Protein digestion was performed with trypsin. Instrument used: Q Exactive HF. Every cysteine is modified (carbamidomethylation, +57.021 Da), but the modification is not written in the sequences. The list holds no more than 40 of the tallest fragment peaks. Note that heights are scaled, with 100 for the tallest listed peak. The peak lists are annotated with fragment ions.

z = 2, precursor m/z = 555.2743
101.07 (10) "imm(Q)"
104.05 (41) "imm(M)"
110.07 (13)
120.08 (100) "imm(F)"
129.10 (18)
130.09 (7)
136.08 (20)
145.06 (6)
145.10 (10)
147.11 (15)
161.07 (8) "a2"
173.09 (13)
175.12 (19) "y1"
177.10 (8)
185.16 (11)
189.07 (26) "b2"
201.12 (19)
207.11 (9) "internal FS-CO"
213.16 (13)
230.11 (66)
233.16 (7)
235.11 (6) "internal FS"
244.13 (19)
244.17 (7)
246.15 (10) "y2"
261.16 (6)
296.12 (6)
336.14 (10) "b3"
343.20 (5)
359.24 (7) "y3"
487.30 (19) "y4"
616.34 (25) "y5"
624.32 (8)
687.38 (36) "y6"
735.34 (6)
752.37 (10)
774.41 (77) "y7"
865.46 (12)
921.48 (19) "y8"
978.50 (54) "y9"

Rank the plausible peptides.
MGFSAEQIAR
P(correct): 0.99
Likely interfering peptide: SGVIQCAFVK/2 at m/z 554.80, with 145.06 = b2, 147.11 = y1, 244.13 = b3, 624.32 = y5, 752.37 = y6, 865.46 = y7